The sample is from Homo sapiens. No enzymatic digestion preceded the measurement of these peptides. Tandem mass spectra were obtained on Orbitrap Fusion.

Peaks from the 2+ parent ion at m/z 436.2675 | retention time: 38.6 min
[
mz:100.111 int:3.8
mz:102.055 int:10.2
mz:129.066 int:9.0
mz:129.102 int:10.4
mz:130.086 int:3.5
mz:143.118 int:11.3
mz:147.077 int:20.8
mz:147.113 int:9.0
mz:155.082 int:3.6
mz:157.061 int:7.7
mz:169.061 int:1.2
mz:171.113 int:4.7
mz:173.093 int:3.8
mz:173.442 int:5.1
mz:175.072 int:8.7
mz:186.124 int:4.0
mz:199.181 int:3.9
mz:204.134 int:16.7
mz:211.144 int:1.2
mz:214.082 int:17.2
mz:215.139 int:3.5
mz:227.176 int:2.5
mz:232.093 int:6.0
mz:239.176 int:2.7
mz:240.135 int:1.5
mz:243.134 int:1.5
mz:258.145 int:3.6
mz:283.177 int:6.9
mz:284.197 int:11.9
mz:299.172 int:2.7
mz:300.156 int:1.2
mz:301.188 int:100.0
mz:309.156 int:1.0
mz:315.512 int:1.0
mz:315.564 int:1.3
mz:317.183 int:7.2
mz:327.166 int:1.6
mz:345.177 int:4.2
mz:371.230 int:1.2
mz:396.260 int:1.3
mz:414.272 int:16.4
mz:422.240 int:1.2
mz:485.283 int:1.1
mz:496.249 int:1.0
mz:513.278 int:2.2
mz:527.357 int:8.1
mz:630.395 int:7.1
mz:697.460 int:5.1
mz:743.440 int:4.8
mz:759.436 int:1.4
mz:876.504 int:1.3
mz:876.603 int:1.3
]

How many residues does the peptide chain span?
Number of residues: 8.

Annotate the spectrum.
y2 204.134
y3 301.188
y4 414.272
y5 527.357
b2 258.145
b3 345.177
y2-H2O 186.124
y3-H2O 283.177
y4-H2O 396.260
b2-H2O 240.135
b3-H2O 327.166
a3 317.183
LI-CO internal 199.181
IP internal 211.144
LI internal 227.176
Imm-E 102.055

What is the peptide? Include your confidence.
KESLIPSV-[-0.9840]
Assignment confidence: 0.99

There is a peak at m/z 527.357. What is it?
The signal at m/z 527.357 corresponds to y5, namely the last 5 residues (LIPSV), charge 1+.

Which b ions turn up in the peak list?
b2 and b3.

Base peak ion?
The peak at m/z 301.188 belongs to y3, i.e. the last 3 residues (PSV), charge 1+.

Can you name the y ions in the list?
y2, y3, y4 and y5.